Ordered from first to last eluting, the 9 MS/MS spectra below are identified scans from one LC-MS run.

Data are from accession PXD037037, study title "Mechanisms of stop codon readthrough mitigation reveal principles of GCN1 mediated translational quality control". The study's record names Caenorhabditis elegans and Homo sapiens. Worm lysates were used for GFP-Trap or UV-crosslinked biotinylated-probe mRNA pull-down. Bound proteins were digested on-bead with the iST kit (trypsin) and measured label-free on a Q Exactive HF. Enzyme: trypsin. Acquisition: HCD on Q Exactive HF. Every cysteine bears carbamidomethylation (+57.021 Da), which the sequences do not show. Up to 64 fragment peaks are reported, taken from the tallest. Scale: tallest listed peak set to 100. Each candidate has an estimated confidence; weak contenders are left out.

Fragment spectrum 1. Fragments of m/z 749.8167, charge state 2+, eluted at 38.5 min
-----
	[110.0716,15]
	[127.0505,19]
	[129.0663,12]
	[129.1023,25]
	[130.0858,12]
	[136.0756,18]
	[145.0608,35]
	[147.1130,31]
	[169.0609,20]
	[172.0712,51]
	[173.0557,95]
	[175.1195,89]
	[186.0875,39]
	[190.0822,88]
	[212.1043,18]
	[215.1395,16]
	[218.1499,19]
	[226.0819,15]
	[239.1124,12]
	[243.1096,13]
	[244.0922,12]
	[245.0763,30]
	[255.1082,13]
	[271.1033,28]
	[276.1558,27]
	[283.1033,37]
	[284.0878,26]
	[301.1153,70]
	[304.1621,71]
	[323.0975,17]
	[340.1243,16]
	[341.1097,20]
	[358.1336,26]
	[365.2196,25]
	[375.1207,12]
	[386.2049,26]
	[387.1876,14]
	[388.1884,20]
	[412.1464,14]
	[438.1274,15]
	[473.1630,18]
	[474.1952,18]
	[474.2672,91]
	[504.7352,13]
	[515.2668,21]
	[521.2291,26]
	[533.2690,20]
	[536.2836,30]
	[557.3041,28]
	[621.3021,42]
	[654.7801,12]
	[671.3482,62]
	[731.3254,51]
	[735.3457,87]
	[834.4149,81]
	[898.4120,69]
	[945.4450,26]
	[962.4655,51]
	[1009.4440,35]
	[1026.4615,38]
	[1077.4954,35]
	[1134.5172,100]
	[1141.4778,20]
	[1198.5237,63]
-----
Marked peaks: 175.1195 = y1; 304.1621 = y2; 474.2672 = y4; 621.3021 = y5; 735.3457 = y6; 898.4120 = y7; 1026.4615 = y8; 1141.4778 = y9; 1198.5237 = y10; 173.0557 = b2; 301.1153 = b3; 358.1336 = b4; 473.1630 = b5; 557.3041 = y5-CH4SO; 671.3482 = y6-CH4SO; 834.4149 = y7-CH4SO; 962.4655 = y8-CH4SO; 1009.4440 = y8-NH3; 504.7352 = y8-H2O^2+; 1077.4954 = y9-CH4SO; 1134.5172 = y10-CH4SO; 654.7801 = y11-H2O^2+; 283.1033 = b3-H2O; 284.0878 = b3-NH3; 340.1243 = b4-H2O; 341.1097 = b4-NH3; 145.0608 = a2; 186.0875 = int. GQ; 243.1096 = int. GQG; 244.0922 = int. DQ; 136.0756 = imm Y
Candidate sequences: {"DGQGDQYNM[Oxidation]GIER": "confident, 99%"}

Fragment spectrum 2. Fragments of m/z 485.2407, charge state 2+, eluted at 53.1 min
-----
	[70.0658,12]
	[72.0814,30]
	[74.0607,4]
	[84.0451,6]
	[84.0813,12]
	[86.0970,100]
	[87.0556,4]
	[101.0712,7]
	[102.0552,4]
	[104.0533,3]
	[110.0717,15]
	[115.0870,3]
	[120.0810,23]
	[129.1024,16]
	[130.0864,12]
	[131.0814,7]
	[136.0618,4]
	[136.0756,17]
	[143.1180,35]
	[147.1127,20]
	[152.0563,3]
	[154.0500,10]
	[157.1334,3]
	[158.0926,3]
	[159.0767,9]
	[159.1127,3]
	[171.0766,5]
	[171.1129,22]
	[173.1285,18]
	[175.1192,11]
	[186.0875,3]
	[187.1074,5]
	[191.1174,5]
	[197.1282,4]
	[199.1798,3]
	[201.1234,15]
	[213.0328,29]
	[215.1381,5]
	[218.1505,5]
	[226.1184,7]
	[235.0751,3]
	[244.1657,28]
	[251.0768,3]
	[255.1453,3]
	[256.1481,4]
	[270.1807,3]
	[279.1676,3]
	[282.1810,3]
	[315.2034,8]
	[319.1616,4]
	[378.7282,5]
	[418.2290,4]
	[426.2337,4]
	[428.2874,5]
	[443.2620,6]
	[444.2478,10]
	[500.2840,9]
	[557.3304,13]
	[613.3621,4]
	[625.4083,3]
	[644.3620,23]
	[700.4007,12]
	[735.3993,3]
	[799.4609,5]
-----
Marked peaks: 147.1127 = y1; 319.1616 = y3; 418.2290 = y4; 735.3993 = y7; 235.0751 = b2; 129.1024 = y1-H2O; 130.0864 = y1-NH3; 171.0766 = b2-CH4SO; 72.0814 = imm V; 84.0813 = imm K-NH3; 104.0533 = imm M; 120.0810 = imm F
Candidate sequences: {"SM[Oxidation]FAVVGDK": "confident, 98%"}

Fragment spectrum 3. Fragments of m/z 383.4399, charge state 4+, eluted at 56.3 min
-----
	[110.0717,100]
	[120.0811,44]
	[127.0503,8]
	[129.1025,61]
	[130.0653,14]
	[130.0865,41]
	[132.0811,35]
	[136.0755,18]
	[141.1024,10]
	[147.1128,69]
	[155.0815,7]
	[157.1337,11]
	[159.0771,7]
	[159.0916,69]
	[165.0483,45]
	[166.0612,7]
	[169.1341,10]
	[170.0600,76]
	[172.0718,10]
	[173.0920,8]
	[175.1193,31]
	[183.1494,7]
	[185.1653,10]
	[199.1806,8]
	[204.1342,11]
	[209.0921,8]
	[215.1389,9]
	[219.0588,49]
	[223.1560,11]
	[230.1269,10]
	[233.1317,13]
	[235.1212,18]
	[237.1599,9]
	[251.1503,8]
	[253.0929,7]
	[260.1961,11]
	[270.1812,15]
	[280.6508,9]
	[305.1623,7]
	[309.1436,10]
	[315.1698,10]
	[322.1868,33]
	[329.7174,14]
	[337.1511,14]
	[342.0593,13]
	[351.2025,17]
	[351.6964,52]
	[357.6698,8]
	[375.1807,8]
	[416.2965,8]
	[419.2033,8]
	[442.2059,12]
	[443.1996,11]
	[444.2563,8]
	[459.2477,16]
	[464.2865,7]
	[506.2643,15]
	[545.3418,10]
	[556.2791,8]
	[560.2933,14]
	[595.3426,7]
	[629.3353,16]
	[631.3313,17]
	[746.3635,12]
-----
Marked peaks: 175.1193 = y1; 322.1868 = y2; 459.2477 = y3; 230.1269 = y3^2+; 560.2933 = y4; 280.6508 = y4^2+; 631.3313 = y5; 746.3635 = y6; 305.1623 = y2-NH3; 110.0717 = imm H; 120.0811 = imm F; 159.0916 = imm W
Candidate sequences: {"WPHINHDATHFR": "confident, 99%"}

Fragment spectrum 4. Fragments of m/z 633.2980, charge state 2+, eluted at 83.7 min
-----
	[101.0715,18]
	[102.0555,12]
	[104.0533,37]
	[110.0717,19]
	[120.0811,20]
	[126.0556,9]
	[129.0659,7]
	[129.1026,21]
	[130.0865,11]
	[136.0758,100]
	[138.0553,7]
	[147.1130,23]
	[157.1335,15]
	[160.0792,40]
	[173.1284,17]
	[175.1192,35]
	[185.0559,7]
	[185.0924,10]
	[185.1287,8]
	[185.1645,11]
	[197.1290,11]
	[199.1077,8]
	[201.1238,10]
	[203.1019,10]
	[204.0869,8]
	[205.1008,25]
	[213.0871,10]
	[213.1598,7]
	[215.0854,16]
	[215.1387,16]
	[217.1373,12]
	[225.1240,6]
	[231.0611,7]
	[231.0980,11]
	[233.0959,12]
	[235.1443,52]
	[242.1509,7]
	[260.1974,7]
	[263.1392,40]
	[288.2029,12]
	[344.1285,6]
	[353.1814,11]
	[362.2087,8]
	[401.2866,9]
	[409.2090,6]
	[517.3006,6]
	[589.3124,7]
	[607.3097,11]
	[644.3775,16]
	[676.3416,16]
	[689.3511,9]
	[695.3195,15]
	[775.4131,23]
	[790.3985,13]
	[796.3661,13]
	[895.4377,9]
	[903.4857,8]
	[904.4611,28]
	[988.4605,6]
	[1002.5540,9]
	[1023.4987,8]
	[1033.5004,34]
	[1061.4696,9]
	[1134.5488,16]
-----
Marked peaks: 175.1192 = y1; 288.2029 = y2; 401.2866 = y3; 644.3775 = y5; 775.4131 = y6; 904.4611 = y7; 1033.5004 = y8; 1134.5488 = y9; 233.0959 = b2; 215.0854 = b2-H2O; 344.1285 = b3-H2O; 205.1008 = a2; 102.0555 = imm E; 104.0533 = imm M
Candidate sequences: {"MTEEMNEIIR": "confident, 99%"}

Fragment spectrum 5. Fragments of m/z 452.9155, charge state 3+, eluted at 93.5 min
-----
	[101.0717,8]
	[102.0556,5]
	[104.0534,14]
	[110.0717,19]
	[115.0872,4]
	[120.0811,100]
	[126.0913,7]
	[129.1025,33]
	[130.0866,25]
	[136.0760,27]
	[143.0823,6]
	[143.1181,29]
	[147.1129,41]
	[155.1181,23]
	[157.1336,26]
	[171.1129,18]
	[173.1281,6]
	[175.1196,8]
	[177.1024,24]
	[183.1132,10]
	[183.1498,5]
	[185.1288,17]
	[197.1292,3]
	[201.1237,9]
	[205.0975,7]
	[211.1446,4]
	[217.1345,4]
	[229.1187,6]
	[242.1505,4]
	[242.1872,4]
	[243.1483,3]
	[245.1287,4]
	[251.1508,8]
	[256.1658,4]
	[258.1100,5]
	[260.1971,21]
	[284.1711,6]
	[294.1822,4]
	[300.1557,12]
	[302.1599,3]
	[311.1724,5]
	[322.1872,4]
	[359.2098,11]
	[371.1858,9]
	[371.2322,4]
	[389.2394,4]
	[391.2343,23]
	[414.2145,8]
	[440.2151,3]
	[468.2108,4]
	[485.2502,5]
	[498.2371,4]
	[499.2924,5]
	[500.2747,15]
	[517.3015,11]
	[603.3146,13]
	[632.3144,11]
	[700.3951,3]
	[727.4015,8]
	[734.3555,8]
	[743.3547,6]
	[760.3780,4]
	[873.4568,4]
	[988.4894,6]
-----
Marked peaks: 147.1129 = y1; 284.1711 = y2; 485.2502 = y4; 632.3144 = y5; 760.3780 = y6; 873.4568 = y7; 988.4894 = y8; 185.1288 = b2; 256.1658 = b3; 129.1025 = y1-H2O; 130.0866 = y1-NH3; 743.3547 = y6-NH3; 157.1336 = a2; 300.1557 = int. ALD; 101.0717 = imm Q; 110.0717 = imm H; 120.0811 = imm F
Candidate sequences: {"IAALDLQFSNHK": "confident, 99%"}

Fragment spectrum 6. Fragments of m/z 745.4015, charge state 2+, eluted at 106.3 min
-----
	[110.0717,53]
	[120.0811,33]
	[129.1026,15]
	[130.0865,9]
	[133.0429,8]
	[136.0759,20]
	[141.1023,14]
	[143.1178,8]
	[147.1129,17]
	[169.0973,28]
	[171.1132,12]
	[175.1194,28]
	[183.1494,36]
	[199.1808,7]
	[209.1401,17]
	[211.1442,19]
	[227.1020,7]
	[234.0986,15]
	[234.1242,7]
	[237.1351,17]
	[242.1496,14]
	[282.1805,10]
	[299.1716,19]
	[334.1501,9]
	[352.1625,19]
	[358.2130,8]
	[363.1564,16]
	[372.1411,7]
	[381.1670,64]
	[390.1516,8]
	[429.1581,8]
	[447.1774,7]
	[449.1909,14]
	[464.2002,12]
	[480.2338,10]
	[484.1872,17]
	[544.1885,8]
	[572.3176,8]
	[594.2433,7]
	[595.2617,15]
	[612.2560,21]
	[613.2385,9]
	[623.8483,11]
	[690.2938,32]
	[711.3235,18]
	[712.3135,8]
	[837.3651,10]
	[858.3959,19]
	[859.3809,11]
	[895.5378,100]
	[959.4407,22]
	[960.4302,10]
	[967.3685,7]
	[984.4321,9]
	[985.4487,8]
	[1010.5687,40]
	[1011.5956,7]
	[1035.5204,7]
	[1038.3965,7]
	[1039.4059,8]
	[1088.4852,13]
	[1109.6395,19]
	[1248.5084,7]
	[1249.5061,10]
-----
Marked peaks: 175.1194 = y1; 572.3176 = y6; 895.5378 = y9; 1010.5687 = y10; 1109.6395 = y11; 623.8483 = y12^2+; 381.1670 = b3; 480.2338 = b4; 595.2617 = b5; 363.1564 = b3-H2O; 352.1625 = int. HVD; 110.0717 = imm H
Candidate sequences: {"GWHVDPLLSPAAAR": "fairly confident, 90%"}

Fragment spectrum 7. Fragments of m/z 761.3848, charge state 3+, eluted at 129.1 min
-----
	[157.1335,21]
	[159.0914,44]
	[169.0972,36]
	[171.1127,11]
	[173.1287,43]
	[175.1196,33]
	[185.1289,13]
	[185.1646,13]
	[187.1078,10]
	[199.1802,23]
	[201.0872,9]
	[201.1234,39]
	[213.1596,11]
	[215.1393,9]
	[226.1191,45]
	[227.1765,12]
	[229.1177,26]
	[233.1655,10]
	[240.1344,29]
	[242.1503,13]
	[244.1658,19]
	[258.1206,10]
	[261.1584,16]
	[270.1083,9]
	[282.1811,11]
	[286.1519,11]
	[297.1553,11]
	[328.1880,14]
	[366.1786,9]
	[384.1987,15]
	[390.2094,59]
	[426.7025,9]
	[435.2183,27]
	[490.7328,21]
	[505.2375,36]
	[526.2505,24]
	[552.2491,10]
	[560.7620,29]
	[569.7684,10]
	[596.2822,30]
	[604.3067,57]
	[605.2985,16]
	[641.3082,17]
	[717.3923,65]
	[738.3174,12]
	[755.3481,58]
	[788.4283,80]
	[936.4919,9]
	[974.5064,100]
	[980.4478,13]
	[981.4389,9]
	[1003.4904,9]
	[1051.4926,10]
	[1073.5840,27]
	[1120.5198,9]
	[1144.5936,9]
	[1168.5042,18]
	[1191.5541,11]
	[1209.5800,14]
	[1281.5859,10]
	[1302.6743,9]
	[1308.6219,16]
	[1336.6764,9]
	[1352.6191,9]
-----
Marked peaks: 175.1196 = y1; 390.2094 = y3; 505.2375 = y4; 604.3067 = y5; 717.3923 = y6; 788.4283 = y7; 974.5064 = y8; 1073.5840 = y9; 1144.5936 = y10; 1302.6743 = y12; 384.1987 = b3; 641.3082 = b5; 755.3481 = b6; 426.7025 = b7^2+; 980.4478 = b8; 490.7328 = b8^2+; 1051.4926 = b9; 526.2505 = b9^2+; 569.7684 = b10^2+; 1209.5800 = b11; 1308.6219 = b12; 286.1519 = y2-NH3; 738.3174 = b6-NH3; 1120.5198 = b10-H2O; 560.7620 = b10-H2O^2+; 1191.5541 = b11-H2O; 596.2822 = b11-H2O^2+; 157.1335 = int. AI-CO; 171.1127 = int. AV; 185.1289 = int. AI; 185.1646 = int. IV-CO; 213.1596 = int. IV; 226.1191 = int. PQ; 297.1553 = int. PQA; 328.1880 = int. IVD; 159.0914 = imm W
Candidate sequences: {"VFHQENPQASAVWAIVDSQR": "confident, 99%"}

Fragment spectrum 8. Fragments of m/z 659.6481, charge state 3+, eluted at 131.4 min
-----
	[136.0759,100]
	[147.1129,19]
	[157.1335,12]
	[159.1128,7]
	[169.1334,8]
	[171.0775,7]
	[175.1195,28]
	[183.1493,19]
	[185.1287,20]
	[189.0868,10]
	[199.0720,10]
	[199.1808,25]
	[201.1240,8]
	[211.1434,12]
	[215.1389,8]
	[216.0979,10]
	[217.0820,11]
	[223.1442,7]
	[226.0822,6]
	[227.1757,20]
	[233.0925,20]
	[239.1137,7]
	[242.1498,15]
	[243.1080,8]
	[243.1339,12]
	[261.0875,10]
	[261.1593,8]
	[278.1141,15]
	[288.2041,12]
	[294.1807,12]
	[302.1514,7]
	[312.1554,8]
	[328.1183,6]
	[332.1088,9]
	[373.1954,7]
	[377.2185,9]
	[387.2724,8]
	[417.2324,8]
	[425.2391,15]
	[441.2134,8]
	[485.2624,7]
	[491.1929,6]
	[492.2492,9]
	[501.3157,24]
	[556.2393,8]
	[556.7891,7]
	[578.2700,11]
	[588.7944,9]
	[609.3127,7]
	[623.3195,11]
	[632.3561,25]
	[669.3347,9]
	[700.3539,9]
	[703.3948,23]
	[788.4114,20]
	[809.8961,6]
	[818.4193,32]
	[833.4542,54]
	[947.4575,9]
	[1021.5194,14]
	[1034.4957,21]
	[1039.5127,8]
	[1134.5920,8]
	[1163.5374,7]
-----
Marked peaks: 147.1129 = y1; 294.1807 = y2; 441.2134 = y3; 556.2393 = y4; 669.3347 = y5; 1039.5127 = y8; 588.7944 = y9^2+; 278.1141 = b2; 377.2185 = y3-CH4SO; 492.2492 = y4-CH4SO; 1021.5194 = y8-H2O; 556.7891 = y9-CH4SO^2+; 261.0875 = b2-NH3; 136.0759 = imm Y
Candidate sequences: {"YNQFFTHEQLLDM[Oxidation]FK": "confident, 99%"}

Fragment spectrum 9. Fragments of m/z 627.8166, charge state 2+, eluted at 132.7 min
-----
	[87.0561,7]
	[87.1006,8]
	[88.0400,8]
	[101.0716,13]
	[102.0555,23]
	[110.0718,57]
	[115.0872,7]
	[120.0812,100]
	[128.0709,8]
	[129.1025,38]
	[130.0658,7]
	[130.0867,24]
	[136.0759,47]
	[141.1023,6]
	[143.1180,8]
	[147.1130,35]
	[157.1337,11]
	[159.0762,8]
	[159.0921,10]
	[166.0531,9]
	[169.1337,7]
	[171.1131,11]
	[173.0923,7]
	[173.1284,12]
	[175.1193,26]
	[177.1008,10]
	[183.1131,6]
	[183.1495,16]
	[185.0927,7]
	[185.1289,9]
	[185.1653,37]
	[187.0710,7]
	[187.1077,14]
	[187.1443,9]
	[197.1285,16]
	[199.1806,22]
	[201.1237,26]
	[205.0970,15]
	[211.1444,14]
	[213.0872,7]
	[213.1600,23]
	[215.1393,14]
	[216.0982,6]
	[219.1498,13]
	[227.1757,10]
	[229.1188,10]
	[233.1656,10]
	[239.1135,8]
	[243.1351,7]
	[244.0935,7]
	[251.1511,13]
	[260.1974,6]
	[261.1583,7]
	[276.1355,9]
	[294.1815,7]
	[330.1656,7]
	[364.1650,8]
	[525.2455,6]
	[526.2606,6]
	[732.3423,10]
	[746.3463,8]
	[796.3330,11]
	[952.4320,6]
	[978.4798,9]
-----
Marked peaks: 147.1130 = y1; 364.1650 = y3; 796.3330 = y7; 213.1600 = b2; 129.1025 = y1-H2O; 130.0867 = y1-NH3; 187.1077 = y2-NH3; 185.1653 = a2; 88.0400 = imm D; 120.0812 = imm F
Candidate sequences: {"VLFVGLM[Oxidation]DCGK": "fairly confident, 90%"}